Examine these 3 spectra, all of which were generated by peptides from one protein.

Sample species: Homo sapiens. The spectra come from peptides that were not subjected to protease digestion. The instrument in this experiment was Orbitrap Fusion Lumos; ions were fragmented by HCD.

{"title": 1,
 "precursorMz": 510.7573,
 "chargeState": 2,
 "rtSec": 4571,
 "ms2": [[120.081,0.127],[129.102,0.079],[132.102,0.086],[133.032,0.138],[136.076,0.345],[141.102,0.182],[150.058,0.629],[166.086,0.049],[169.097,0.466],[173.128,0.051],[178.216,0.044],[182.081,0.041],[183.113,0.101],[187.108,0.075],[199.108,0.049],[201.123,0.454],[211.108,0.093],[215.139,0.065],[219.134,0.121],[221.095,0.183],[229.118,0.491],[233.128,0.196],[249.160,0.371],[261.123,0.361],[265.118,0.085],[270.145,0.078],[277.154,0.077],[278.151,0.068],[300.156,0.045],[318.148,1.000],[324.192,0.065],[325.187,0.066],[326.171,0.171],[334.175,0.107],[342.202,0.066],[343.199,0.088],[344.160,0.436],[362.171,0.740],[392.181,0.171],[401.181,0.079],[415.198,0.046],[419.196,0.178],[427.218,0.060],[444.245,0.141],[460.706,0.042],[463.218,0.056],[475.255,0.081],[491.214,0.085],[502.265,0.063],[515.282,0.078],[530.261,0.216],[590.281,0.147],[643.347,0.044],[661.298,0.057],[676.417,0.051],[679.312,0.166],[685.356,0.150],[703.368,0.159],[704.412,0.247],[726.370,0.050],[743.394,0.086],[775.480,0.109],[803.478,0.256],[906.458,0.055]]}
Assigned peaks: 150.058 is y1, 221.095 is y2, 318.148 is y3, 419.196 is y4, 679.312 is y6, 229.118 is b2, 342.202 is b3, 703.368 is b6, 401.181 is y4-H2O, 661.298 is y6-H2O, 211.108 is b2-H2O, 324.192 is b3-H2O, 685.356 is b6-H2O, 201.123 is a2, 270.145 is TPA internal, 344.160 is PYT-H2O internal, 362.171 is PYT internal, 475.255 is IPYT internal, 530.261 is PYTPA internal, 136.076 is Y immonium
Leading candidate: EVIPYTPAM (confidence 0.99)

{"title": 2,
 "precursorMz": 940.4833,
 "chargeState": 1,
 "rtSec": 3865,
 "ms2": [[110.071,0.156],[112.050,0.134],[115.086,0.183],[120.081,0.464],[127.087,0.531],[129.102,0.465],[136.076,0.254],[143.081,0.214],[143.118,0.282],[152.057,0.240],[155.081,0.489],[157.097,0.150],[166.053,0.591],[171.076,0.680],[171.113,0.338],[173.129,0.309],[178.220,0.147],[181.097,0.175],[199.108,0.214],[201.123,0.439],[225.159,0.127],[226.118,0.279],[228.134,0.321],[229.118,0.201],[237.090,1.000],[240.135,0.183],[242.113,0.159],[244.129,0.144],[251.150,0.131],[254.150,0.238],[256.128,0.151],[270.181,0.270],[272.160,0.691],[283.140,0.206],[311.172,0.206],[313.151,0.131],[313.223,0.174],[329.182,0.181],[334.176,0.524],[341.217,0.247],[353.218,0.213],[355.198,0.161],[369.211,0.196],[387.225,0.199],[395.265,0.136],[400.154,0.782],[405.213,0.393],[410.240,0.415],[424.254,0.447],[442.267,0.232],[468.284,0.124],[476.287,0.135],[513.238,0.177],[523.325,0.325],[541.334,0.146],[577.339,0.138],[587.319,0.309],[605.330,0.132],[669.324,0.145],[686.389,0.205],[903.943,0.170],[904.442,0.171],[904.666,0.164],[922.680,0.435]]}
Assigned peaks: 166.053 is y1, 237.090 is y2, 400.154 is y3, 513.238 is y4, 669.324 is y6, 201.123 is b2, 272.160 is b3, 541.334 is b6, 605.330 is y6-CH4SO, 353.218 is b4-H2O, 410.240 is b5-H2O, 523.325 is b6-H2O, 686.389 is b7-H2O, 173.129 is a2, 228.134 is AVG internal, 270.181 is VAV internal, 334.176 is GLY internal, 341.217 is AVGL internal, 405.213 is GLYA internal, 136.076 is Y immonium
Leading candidate: TVAVGLYAM[Oxidation] (confidence 0.99)

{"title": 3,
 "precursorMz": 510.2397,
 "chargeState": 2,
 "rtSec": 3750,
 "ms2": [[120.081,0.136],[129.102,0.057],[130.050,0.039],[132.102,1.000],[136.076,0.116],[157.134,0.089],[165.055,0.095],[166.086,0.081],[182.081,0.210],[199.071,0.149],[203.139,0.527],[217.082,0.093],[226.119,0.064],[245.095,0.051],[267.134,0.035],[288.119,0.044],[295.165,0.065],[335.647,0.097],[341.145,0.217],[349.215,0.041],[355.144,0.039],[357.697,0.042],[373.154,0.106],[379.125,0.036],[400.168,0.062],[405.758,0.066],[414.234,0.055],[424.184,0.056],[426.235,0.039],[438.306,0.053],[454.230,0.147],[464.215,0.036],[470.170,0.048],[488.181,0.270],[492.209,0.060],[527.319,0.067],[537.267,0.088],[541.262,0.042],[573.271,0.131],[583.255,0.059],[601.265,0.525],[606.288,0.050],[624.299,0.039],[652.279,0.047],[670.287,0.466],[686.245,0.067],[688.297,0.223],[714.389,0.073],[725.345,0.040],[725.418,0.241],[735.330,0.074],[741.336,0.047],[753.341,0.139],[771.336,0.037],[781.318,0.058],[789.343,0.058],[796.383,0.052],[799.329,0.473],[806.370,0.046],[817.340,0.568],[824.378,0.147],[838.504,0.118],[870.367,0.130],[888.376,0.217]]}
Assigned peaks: 132.102 is y1, 203.139 is y2, 245.095 is b2, 373.154 is b3, 488.181 is b4, 601.265 is b5, 688.297 is b6, 817.340 is b7, 888.376 is b8, 355.144 is b3-H2O, 424.184 is b4-CH4SO, 470.170 is b4-H2O, 537.267 is b5-CH4SO, 583.255 is b5-H2O, 624.299 is b6-CH4SO, 670.287 is b6-H2O, 753.341 is b7-CH4SO, 799.329 is b7-H2O, 824.378 is b8-CH4SO, 870.367 is b8-H2O, 573.271 is a5, 789.343 is a7, 199.071 is SE-H2O internal, 217.082 is SE internal, 226.119 is PQ internal, 288.119 is SEA internal, 341.145 is PQD internal, 454.230 is PQDL internal, 541.262 is PQDLS internal
Leading candidate: M[Oxidation]PQDLSEAL (confidence 0.99)

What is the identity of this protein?
Heme oxygenase 1 (HMOX1, P09601).

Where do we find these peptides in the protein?
MPQDLSEAL (9-17), EVIPYTPAM (103-111), TVAVGLYAM (280-288).

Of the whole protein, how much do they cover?
In residues: 27 of 288, or 9%.